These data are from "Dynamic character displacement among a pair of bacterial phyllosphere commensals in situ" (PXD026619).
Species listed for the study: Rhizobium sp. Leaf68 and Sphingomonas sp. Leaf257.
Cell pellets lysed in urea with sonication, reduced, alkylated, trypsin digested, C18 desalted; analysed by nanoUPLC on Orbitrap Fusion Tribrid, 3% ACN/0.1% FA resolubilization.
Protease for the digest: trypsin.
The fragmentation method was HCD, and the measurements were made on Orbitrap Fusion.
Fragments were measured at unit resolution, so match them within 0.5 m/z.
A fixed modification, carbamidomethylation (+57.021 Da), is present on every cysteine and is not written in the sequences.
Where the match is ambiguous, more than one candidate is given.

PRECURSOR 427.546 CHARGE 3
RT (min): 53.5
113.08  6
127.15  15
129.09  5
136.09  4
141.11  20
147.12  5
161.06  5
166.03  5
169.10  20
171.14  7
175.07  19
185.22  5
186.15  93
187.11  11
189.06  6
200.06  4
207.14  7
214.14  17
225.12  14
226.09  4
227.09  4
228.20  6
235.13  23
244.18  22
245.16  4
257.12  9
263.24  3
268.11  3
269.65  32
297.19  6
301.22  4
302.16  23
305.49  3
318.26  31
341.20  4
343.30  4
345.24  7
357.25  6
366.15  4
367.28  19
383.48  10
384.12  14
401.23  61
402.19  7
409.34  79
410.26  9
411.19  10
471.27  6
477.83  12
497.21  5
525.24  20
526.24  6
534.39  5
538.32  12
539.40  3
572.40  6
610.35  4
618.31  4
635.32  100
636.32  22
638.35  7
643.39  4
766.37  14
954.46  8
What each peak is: 175.07 (y1 +R), 401.23 (y3 +PE), 538.32 (y4 +H), 269.65 (y4++), 635.32 (y5 +P), 318.26 (y5++), 766.37 (y6 +M), 954.46 (y8 +GM), 477.83 (y8++), 534.39 (y9++ +L), 214.14 (b2 +NV), 525.24 (y9-H2O++), 367.28 (b4-NH3), 497.21 (b5-H2O), 186.15 (a2), 402.19 (y3 isotope), 539.40 (y4 isotope), 636.32 (y5 isotope)
Putative peptide: NVLGMMPHPER
How sure: very strong
Runners-up: none close
Modifications: none
Formula: C54H89N17O15S2
Monoisotopic mass: 1279.6165 Da
Explained intensity: 52%
Backbone bonds with an ion: 7 of 10
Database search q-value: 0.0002
Precursor neutral mass: 1279.616 Da